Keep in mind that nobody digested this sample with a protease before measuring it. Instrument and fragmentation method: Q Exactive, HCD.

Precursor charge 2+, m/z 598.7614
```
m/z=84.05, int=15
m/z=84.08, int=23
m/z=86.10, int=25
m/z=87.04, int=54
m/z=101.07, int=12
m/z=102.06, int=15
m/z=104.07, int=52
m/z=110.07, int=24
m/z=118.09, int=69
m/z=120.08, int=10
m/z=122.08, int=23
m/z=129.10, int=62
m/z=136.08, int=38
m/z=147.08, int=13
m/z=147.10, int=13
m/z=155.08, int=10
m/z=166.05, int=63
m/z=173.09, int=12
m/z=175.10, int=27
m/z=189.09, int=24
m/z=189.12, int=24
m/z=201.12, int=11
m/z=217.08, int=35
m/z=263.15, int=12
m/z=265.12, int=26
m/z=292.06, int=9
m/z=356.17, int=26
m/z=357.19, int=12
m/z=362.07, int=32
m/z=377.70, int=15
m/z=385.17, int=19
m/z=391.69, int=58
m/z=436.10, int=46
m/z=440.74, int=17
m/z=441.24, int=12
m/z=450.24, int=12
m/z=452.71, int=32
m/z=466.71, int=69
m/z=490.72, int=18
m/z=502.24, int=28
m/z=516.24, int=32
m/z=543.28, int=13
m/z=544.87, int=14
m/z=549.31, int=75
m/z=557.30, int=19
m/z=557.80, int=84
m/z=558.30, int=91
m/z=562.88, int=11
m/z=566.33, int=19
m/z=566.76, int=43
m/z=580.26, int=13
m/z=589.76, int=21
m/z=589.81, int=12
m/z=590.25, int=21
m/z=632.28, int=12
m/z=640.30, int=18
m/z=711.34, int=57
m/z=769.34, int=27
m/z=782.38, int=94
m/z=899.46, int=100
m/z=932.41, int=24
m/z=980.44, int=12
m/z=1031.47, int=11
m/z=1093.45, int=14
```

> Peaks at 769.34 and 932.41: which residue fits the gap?
Observed 163.07, residue mass 163.06, matched to tyrosine (Y).

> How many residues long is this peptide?
9 amino acid residues.

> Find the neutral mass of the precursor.
1195.508 Da, obtained as 2 × (m/z − 1.00728).

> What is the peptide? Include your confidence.
SEMQRHYVM[Oxidation]
How sure: confident, 99%
Competing matches: -

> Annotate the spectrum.
- Imm-E-H2O, 84.05
- Imm-Q, 101.07
- Imm-E, 102.06
- Imm-H, 110.07
- Imm-Y, 136.08
- y1, 166.05
- a2, 189.09
- y2-CH4SO, 201.12
- b2, 217.08
- y2, 265.12
- b6++, 385.17
- b7++, 466.71
- y7++, 490.72
- b8++, 516.24
- prec-CH4SO++, 566.76
- prec-H2O++, 589.76
- prec-NH3++, 590.25
- b5, 632.28
- b6, 769.34
- b7, 932.41
- y7, 980.44
- b8, 1031.47

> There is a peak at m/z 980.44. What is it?
m/z 980.44 is assigned as y7, that is, the last 7 residues (MQRHYVM), charge 1+.

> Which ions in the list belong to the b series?
b2, b5, b6, b7 and b8.

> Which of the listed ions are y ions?
y1, y2 and y7.